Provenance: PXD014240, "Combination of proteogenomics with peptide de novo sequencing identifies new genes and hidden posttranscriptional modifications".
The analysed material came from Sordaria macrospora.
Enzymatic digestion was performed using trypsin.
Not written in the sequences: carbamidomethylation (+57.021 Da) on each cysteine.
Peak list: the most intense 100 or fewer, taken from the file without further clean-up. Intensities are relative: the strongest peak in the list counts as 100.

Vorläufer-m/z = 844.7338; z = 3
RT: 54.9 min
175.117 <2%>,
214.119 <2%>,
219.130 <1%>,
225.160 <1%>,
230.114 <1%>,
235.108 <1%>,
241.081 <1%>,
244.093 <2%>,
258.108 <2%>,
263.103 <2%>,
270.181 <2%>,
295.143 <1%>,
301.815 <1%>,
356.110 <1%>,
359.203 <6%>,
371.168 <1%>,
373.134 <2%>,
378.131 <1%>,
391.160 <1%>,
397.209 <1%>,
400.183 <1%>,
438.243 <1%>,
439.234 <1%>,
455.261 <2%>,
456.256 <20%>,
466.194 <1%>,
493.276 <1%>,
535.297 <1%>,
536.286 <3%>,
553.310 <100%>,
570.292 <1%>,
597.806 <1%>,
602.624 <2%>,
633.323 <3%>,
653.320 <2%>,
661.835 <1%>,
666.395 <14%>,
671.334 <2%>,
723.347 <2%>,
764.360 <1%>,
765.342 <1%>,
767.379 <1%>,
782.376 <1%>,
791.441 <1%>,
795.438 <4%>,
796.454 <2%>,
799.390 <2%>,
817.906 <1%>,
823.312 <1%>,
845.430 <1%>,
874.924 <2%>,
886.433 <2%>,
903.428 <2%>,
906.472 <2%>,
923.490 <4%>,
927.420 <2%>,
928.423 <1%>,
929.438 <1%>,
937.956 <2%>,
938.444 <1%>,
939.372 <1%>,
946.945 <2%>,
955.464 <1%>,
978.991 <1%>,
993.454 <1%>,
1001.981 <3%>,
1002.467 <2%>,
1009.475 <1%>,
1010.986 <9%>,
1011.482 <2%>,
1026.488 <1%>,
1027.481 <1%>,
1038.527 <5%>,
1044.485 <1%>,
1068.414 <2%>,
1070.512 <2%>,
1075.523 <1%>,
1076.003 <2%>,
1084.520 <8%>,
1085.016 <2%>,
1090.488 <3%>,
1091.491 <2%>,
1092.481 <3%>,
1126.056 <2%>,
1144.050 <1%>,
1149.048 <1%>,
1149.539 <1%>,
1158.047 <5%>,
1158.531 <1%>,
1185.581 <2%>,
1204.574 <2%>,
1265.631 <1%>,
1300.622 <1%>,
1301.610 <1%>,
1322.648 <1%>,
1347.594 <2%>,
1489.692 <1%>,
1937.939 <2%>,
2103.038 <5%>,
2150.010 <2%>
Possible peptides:
- GIVNADTQSSASTDFDQELPPPSR (firm)
Precursor mass error: +0.8 ppm | Intensity explained: 64% | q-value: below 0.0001 | Protein's organism: Sordaria macrospora | Precursor neutral mass: 2531.180 Da
Fragment ions:
175.117 y1
214.119 int VN
230.114 int TQ
235.108 int DF-CO
244.093 int DQ
258.108 int QE
263.103 int DF
270.181 b3
359.203 y3
373.134 int DQE
378.131 int DFD
391.160 int FDQ
400.183 int VNAD
438.243 b5-NH3
439.234 y4-NH3
455.261 b5
456.256 y4
535.297 y5-H2O
536.286 y5-NH3
553.310 y5
570.292 b6
653.320 b7-H2O
666.395 y6
671.334 b7
782.376 b8-NH3
795.438 y7
799.390 b8
886.433 b9
906.472 y8-NH3
923.490 y8
955.464 b10-H2O
1026.488 b11-H2O
1027.481 b11-NH3
1038.527 y9
1044.485 b11
1185.581 y10
1300.622 y11
1347.594 b14